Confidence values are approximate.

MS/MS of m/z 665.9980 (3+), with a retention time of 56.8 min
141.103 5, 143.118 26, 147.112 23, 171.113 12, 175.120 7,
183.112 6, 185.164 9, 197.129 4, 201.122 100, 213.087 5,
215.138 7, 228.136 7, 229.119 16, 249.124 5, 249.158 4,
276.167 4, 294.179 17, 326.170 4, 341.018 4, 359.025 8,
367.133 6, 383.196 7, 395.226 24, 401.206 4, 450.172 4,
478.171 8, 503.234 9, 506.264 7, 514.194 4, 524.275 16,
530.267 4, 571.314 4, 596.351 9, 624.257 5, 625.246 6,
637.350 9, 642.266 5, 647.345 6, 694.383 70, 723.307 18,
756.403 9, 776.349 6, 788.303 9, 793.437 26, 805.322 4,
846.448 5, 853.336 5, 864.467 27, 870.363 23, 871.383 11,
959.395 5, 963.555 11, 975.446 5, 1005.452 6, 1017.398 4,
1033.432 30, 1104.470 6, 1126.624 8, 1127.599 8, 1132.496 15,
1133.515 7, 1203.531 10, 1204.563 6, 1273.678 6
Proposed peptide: DLQDNHFYVAVGLETFK
Conf.: near certain, 99%
Mods: none
Chemical formula: C92H134N22O28
Share of listed intensity explained: 68%
Backbone bonds with an ion: 12 of 16
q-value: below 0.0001
From protein: Doublecortin domain-containing protein 2C (DCDC2C, A8MYV0)
Species: Homo sapiens
Order taken from the database: D1-L2, Q3-H6
Matched peaks:
141.103 5 "none", 143.118 26 "int. VA-CO", 147.112 23 "y(1)", 171.113 12 "int. VA", 175.120 7 "none",
183.112 6 "none", 185.164 9 "none", 197.129 4 "none", 201.122 100 "a(2)", 213.087 5 "none",
215.138 7 "none", 228.136 7 "none", 229.119 16 "b(2)", 249.124 5 "int. TF", 249.158 4 "none",
276.167 4 "y(2)-H2O", 294.179 17 "y(2)", 326.170 4 "none", 341.018 4 "none", 359.025 8 "none",
367.133 6 "int. DNH", 383.196 7 "none", 395.226 24 "y(3)", 401.206 4 "none", 450.172 4 "none",
478.171 8 "none", 503.234 9 "none", 506.264 7 "y(4)-H2O", 514.194 4 "none", 524.275 16 "y(4)",
530.267 4 "none", 571.314 4 "none", 596.351 9 "none", 624.257 5 "none", 625.246 6 "none",
637.350 9 "y(5)", 642.266 5 "none", 647.345 6 "none", 694.383 70 "y(6)", 723.307 18 "b(6)",
756.403 9 "none", 776.349 6 "none", 788.303 9 "none", 793.437 26 "y(7)", 805.322 4 "none",
846.448 5 "none", 853.336 5 "b(7)-NH3", 864.467 27 "y(8)", 870.363 23 "b(7)", 871.383 11 "none",
959.395 5 "none", 963.555 11 "y(9)", 975.446 5 "none", 1005.452 6 "none", 1017.398 4 "none",
1033.432 30 "b(8)", 1104.470 6 "none", 1126.624 8 "y(10)", 1127.599 8 "none", 1132.496 15 "b(9)",
1133.515 7 "none", 1203.531 10 "b(10)", 1204.563 6 "none", 1273.678 6 "y(11)"

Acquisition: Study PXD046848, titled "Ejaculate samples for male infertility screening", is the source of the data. Material from Homo sapiens was analysed. Experimental condition: material: spermatozoa; clinical group: healthy normozoospermic fertile. enzyme=trypsin. The mass spectrometer used for acquisition was Q Exactive HF.